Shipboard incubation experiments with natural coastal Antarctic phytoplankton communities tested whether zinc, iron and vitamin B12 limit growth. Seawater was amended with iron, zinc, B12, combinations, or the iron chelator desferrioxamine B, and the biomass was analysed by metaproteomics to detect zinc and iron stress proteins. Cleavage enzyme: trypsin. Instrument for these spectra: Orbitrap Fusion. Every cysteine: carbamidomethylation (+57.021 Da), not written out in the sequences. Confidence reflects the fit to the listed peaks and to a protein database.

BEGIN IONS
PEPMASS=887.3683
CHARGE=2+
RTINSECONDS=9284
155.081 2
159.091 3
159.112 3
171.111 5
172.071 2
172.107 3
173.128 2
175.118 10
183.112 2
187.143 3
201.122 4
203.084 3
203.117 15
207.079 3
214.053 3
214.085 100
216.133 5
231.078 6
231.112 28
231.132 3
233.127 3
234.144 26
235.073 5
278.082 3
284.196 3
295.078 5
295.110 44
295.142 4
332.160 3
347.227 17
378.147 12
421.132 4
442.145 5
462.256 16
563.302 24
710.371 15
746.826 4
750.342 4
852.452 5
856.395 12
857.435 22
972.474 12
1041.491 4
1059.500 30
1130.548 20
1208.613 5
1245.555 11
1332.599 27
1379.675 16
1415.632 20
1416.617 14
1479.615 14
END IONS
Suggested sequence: FM(ox)M(ox)SDASDFFTDLSK - almost certain
Explained intensity: 61%
Cleavages seen: 12 of 14
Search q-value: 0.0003
Order taken from the database: F1-M2, S14-K15
Annotation: 173.128 int(LS-CO); 183.112 int(LS-H2O); 201.122 int(LS); 207.079 int(M(ox)S-CO); 216.133 y2-H2O; 231.112 b2-CH4SO; 234.144 y2; 235.073 int(M(ox)S); 295.078 int(M(ox)M(ox)); 295.110 b2; 295.142 int(FF); 347.227 y3; 378.147 b3-CH4SO; 442.145 b3; 462.256 y4; 563.302 y5; 710.371 y6; 857.435 y7; 972.474 y8; 1041.491 y9-H2O; 1059.500 y9; 1130.548 y10; 1245.555 y11; 1332.599 y12; 1415.632 y13-CH4SO; 1479.615 y13